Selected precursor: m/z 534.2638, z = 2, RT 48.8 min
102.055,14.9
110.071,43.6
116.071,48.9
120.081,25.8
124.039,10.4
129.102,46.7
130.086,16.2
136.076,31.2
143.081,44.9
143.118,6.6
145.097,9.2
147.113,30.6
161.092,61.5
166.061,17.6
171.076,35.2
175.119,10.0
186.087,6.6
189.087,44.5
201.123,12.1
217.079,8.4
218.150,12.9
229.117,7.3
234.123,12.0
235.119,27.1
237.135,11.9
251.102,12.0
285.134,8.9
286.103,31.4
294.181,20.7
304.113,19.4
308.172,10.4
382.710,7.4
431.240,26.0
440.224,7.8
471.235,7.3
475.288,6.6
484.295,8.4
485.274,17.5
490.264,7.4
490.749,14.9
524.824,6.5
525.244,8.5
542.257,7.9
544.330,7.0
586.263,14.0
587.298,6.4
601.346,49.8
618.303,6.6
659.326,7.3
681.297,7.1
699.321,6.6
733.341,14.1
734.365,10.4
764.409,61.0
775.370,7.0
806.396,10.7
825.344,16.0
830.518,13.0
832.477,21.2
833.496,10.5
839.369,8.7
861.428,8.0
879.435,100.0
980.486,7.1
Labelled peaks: 147.113: y1, 294.181: y2, 431.240: y3, 544.330: y4, 601.346: y5, 764.409: y6, 382.710: y6++, 879.435: y7, 440.224: y7++, 980.486: y8, 490.749: y8++, 189.087: b2, 304.113: b3, 129.102: y1-H2O, 130.086: y1-NH3, 861.428: y7-H2O, 171.076: b2-H2O, 286.103: b3-H2O, 161.092: a2, 285.134: HF internal, 308.172: GLH internal, 471.235: YGLH internal, 110.071: imm H, 120.081: imm F, 136.076: imm Y
Leading candidate: STDYGLHFK
Conf.: 0.99
Mods: none | Intensity explained: 59% | Bonds covered: 8 of 8 | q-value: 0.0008 | Peptide ends: one end was not made by the enzyme

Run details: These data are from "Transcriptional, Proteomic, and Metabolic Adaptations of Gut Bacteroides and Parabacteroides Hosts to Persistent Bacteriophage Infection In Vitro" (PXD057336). Proteins were proteolysed with trypsin. MS instrument: Orbitrap Exploris 480 | fragmentation: HCD.